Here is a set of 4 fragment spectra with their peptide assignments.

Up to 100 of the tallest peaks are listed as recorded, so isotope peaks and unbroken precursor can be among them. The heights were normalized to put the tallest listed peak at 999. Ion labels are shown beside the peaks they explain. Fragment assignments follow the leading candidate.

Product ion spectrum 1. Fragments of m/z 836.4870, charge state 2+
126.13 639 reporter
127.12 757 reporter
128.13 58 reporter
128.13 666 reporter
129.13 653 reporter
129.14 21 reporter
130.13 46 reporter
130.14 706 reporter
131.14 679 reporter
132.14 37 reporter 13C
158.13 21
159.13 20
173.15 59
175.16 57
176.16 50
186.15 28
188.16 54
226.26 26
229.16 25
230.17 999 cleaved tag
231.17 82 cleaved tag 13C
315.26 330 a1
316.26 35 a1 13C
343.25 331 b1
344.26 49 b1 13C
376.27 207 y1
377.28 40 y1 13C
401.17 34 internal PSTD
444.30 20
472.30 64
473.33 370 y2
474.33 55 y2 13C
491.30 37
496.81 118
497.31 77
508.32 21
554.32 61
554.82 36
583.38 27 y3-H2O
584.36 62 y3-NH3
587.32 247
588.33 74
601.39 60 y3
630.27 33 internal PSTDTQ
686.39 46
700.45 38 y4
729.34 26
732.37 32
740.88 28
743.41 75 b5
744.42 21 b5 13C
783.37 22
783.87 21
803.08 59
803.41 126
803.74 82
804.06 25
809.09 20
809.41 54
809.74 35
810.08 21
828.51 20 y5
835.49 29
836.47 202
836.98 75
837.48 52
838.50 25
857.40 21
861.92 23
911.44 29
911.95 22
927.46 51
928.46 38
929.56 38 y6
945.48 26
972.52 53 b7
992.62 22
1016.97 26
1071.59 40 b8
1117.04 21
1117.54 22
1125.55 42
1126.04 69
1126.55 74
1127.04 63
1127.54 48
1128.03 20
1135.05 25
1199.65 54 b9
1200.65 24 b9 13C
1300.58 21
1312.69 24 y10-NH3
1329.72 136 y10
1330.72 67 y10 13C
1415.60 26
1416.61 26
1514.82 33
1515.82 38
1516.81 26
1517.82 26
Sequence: [+229.1629]-IPSTDTQVQPK[+229.1629]
Certainty: almost certain, 99%
Modified residues: a TMT 6/10/11-plex tag on the N-terminus and a TMT 6/10/11-plex tag on K11
Share of listed intensity explained: 72%

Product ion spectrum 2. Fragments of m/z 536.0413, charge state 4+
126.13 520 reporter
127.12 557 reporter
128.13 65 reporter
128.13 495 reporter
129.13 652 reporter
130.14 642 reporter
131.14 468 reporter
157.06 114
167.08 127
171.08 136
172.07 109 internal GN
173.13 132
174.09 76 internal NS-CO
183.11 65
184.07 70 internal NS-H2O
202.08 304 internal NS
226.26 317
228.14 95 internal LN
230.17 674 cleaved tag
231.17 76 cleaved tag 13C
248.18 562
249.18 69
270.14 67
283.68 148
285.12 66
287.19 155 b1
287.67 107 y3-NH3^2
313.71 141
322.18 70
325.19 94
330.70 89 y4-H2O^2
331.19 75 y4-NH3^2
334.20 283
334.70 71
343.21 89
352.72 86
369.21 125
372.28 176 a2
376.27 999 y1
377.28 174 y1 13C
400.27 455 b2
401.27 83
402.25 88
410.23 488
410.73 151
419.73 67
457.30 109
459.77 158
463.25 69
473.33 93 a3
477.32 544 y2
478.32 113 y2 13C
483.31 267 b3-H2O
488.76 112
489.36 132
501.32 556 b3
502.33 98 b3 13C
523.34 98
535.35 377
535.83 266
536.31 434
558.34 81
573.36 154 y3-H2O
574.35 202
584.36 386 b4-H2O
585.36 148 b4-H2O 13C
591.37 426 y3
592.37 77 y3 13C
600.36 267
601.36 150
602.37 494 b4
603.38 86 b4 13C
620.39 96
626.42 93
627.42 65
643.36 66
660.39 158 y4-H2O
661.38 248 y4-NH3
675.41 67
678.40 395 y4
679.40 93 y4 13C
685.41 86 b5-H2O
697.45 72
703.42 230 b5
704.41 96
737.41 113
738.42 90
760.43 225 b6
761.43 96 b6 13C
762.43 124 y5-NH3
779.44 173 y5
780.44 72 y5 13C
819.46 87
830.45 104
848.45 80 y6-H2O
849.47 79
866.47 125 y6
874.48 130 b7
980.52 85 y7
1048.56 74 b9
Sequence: [+229.1629]-GLTTTGNSSLNSTSNTK[+229.1629]
Certainty: almost certain, 99%
Modified residues: a TMT 6/10/11-plex tag on the N-terminus and a TMT 6/10/11-plex tag on K17
Share of listed intensity explained: 64%

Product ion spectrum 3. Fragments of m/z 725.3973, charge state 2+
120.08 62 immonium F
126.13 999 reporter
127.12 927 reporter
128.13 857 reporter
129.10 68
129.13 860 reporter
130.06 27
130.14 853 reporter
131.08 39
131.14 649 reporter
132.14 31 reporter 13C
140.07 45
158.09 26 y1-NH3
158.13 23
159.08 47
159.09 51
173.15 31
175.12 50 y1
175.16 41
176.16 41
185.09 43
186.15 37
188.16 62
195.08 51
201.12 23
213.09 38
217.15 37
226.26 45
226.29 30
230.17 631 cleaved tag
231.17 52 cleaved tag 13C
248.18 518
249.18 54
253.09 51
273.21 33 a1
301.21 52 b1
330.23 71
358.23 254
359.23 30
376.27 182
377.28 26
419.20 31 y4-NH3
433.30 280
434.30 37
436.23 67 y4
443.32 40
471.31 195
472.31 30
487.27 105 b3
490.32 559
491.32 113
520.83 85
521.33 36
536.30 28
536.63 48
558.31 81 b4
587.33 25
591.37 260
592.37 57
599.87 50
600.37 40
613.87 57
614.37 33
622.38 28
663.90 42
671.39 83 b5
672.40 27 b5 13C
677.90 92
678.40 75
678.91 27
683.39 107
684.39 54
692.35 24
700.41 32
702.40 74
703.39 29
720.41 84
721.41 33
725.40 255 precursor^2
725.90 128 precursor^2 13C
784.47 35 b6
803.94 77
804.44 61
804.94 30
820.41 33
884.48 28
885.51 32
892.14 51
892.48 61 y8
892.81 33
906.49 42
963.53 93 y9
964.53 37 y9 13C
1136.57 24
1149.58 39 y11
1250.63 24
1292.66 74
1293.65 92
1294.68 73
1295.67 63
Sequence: [+229.1629]-AADAILTEFGGR
Certainty: highly likely, 90%
Modified residues: a TMT 6/10/11-plex tag on the N-terminus
Share of listed intensity explained: 57%

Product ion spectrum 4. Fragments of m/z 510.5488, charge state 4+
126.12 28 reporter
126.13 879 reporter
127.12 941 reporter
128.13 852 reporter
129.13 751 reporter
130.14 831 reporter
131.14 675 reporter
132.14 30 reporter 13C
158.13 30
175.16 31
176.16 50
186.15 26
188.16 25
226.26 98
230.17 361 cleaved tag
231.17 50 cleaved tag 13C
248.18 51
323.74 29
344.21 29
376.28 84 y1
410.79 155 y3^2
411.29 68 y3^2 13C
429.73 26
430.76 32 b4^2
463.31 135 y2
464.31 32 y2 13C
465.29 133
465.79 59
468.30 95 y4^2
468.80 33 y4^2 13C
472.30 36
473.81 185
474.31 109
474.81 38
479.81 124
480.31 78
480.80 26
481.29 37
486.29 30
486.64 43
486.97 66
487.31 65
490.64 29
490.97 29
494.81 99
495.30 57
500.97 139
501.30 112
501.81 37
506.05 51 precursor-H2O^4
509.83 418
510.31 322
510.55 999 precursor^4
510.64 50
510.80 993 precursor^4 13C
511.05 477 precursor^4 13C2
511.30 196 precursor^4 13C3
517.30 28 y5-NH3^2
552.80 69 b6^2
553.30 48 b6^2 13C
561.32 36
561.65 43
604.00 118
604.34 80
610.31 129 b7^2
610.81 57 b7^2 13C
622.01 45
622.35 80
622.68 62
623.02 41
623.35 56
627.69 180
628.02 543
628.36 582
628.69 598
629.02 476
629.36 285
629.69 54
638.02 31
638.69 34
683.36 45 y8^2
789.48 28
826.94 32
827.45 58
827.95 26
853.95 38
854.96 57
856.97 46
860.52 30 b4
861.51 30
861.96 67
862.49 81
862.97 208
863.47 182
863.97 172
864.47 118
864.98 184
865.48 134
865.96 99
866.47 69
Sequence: [+229.1629]-SK[+229.1629]GEEDDK[+229.1629]SK[+229.1629]
Certainty: almost certain, 99%
Modified residues: a TMT 6/10/11-plex tag on the N-terminus, a TMT 6/10/11-plex tag on K2, a TMT 6/10/11-plex tag on K8 and a TMT 6/10/11-plex tag on K10
Share of listed intensity explained: 54%

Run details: The sample under study is from Homo sapiens. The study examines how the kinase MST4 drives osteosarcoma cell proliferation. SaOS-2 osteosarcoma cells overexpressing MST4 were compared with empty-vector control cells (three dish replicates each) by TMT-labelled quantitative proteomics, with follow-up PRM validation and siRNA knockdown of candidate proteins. For digestion, trypsin was used. Mass spectrometer: Orbitrap Fusion. Fragmentation method: HCD.